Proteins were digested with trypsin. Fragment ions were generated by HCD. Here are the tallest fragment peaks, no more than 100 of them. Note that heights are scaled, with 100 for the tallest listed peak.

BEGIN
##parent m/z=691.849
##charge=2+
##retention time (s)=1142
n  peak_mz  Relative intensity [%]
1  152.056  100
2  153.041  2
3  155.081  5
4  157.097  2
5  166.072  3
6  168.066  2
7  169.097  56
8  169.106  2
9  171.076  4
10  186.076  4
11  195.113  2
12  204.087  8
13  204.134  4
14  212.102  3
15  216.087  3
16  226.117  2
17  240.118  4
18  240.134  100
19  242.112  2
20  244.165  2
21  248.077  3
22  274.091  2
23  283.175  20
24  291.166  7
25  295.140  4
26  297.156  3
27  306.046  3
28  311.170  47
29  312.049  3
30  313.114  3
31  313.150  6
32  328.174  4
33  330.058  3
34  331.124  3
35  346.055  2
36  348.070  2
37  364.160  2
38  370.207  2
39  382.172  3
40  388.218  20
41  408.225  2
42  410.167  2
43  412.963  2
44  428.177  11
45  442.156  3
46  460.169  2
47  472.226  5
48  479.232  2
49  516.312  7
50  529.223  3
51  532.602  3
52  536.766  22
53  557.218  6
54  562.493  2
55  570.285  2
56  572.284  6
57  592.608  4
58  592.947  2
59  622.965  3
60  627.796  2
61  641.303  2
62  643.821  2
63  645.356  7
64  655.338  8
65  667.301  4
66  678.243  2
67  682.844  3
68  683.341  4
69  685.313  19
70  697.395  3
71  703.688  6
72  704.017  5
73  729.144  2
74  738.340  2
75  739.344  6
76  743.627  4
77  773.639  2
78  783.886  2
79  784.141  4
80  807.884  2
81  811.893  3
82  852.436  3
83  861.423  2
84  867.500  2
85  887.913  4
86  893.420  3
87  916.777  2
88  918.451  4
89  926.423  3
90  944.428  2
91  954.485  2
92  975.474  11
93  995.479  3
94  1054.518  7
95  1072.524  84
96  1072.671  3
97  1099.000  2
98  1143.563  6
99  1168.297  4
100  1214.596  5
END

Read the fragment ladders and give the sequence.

The 2+ precursor ion, m/z 691.849, has neutral mass 1381.683 Da.

y series from the C-terminal end, starting value H2O + H+ (19.018):
y2 204.134: +185.116 = a gap (could be G + K, in either order)
y3 291.166: +87.032 = S
y4 388.218: +97.052 = P
y5 516.312: +128.094 = K
y6 645.356: +129.044 = E
y8 861.423: +216.067 = a gap (could be D + T, or E + S, in either order)
y9 918.451: +57.028 = G
y10 975.474: +57.023 = G
y11 1072.524: +97.050 = P
y12 1143.563: +71.039 = A
y13 1214.596: +71.033 = A
Step from the final y ion to the whole peptide (MH+): 168.09 = a gap (could be A + P, in either order)

The b-ion series, read from the N-terminus, with a start of 1.007 (one proton):
b2 169.097: +168.090 = a gap (could be A + P, in either order)
b3 240.134: +71.037 = A
b4 311.170: +71.036 = A
b5 408.225: +97.055 = P
b? 738.340: +330.115 = unidentified residues
b? 995.479: +257.139 = a gap (could be E + K, or R + T, in either order)

From these steps alone: [168.090 Da]AAPGG[216.067 Da]EKPS[185.116 Da].

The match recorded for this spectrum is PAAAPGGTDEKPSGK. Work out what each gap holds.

- PA: calculated 168.090, observed 168.090
- TD: calculated 216.075, observed 216.067
- GK: calculated 185.116, observed 185.116
Its calculated mass is 1381.684 Da, and the precursor gives 1381.683.

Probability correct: 99%
What each peak is: {"155.08": "int(PG)", "169.10": "b2", "204.13": "y2", "212.10": "int(PGG)", "226.12": "int(APG)", "240.13": "b3", "242.11": "int(PSG)", "283.18": "a4", "291.17": "y3", "297.16": "int(AAPG)", "311.17": "b4", "313.15": "int(PGGT)", "331.12": "int(GGTD)", "370.21": "y4-H2O", "388.22": "y4", "408.23": "b5", "428.18": "int(PGGTD)", "479.23": "y10-H2O++", "516.31": "y5", "536.77": "y11++", "557.22": "int(PGGTDE)", "572.28": "y12++", "645.36": "y6", "682.84": "p-H2O++", "683.34": "p-NH3++", "738.34": "b9", "861.42": "y8", "918.45": "y9", "975.47": "y10", "995.48": "b11", "1054.52": "y11-H2O", "1072.52": "y11", "1143.56": "y12", "1214.60": "y13"}